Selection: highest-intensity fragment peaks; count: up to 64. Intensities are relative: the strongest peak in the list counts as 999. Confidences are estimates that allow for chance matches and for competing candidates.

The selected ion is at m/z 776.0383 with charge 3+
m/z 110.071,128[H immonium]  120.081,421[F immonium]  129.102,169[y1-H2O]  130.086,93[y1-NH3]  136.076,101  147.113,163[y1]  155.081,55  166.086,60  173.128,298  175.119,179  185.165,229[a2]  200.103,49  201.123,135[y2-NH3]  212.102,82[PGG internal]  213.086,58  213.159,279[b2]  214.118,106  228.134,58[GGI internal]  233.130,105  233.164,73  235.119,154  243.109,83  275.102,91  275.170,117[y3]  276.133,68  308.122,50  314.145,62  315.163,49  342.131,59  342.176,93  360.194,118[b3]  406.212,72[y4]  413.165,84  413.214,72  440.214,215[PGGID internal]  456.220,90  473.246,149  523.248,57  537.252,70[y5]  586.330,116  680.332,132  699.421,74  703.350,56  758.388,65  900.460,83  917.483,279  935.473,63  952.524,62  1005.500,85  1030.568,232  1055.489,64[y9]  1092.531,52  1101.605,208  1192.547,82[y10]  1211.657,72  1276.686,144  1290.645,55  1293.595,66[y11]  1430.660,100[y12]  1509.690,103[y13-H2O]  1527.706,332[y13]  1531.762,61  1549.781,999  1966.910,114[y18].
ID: LVM(+15.99)PGGIDPHTHFELEMMGAK
ID confidence: 99%
PTMs: oxidation on M3
Precursor error: -1.1 ppm
Intensity explained: 39%
Cleavages seen: 11 of 20
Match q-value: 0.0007
Measured neutral mass: 2325.093 Da
Stretches of unproven order: L1-V2, P4-D8, F13-E16, G19-A20

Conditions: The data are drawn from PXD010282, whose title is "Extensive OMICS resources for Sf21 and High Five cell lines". The study covers Spodoptera frugiperda and Trichoplusia ni. The sample: strain: Sf21; material: cells; extract: tryptic peptides, high pH reversed-phase prefractionated; method: MaxQuant Andromeda peak list, HCD FTMS. Digestion protease: trypsin. Fragment m/z values are singly charged equivalents where a charge could be assigned, and as recorded otherwise.